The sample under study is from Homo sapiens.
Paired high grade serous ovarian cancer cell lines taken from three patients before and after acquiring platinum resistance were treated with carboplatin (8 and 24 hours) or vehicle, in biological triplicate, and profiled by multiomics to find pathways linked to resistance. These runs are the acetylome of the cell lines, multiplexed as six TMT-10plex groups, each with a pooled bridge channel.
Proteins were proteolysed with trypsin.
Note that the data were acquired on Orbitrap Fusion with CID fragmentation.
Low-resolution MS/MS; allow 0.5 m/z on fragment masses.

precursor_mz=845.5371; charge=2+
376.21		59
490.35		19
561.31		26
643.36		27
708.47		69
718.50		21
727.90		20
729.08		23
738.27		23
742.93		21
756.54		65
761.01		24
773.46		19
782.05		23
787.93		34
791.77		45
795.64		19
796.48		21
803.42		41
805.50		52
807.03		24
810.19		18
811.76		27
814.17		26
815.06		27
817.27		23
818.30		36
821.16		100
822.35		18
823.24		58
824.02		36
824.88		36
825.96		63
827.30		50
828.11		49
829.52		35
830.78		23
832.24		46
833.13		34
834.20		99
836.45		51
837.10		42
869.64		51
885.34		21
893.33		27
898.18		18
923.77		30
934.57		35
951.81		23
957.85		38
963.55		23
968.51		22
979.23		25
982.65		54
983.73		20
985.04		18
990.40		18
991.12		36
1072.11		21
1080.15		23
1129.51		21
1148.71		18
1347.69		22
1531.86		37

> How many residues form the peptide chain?
12 residues in total.

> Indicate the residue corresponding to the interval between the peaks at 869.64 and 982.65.
It works out to 113.01, which fits leucine or isoleucine (L/I) (residue mass 113.08).

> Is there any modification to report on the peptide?
Yes, as follows: a TMT 6/10/11-plex tag on the N-terminus and a TMT 6/10/11-plex tag on K12.

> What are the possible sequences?
[+229.1629]-LAGATLLIFANK[+229.1629] (confidence 99%)

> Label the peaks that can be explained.
y4: 708.47
b6: 756.54
y1: 376.21
b8: 982.65
precursor-H2O++: 836.45
b7: 869.64
y5-H2O: 803.42
y6: 934.57
b5: 643.36
y3: 561.31
y11: 1347.69
b9: 1129.51
b8 13C: 983.73
y2: 490.35
y8: 1148.71

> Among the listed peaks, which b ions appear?
b5, b6, b7, b8 and b9.

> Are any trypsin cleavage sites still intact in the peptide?
Zero.

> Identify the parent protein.
ADP-ribosylation factor-like protein 2 (ARL2, P36404), residues 115 to 126.

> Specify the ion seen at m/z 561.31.
It is y3 at m/z 561.31: the last 3 residues (ANK), charge 1+.